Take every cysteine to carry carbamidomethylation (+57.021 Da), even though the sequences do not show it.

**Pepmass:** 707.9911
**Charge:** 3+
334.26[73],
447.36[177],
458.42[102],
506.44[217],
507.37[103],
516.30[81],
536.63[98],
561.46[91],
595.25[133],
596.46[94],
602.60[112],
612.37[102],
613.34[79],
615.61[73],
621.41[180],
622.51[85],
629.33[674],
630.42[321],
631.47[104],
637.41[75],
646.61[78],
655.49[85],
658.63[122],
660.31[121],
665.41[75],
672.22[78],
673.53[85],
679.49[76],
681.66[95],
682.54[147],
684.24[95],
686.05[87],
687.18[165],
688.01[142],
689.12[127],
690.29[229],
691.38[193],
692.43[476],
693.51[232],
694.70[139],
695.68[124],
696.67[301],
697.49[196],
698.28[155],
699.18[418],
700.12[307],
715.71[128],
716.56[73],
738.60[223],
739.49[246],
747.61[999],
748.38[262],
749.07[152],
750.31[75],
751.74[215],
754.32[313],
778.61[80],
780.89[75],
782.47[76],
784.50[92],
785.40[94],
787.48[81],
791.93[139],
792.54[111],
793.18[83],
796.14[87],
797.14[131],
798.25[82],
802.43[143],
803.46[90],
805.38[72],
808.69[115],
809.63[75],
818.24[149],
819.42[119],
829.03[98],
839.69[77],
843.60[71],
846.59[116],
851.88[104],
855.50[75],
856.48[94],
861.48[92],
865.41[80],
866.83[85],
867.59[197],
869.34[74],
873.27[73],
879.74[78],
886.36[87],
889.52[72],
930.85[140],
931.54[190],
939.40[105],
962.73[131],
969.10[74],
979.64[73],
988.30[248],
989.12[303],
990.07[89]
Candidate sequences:
  CQNLLPCDSDNLADPYVK	0.99
Mods: only the fixed ones
Chemical formula: C89H140N24O32S2
Precursor error: +0.4 ppm
Share of listed intensity explained: 28%
Precursor neutral mass: 2120.951 Da
Order taken from the database: C1-L4, S9-D10, P15-K18
Assigned peaks: 506.44 [y4]; 621.41 [y5]; 692.43 [y6]; 805.38 [y7]; 561.46 [y10²⁺]; 699.18 [y12²⁺]; 747.61 [y13²⁺]; 516.30 [b4]; 629.33 [b5]; 886.36 [b7]; 602.60 [b10²⁺]; 869.34 [b7-NH3]; 979.64 [b17-H2O²⁺]; 622.51 [y5 isotope]; 630.42 [b5 isotope]; 693.51 [y6 isotope]

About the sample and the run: Taxonomy: Magallana gigas. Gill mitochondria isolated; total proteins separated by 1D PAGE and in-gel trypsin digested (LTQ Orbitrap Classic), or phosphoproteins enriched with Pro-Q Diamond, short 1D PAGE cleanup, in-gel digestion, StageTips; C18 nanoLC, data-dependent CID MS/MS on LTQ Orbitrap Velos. Recorded for this sample: material: gill mitochondria; extract: phosphoprotein-enriched mitochondrial proteins. Protein cleavage by trypsin. Fragments were measured at unit resolution, so match them within 0.5 m/z.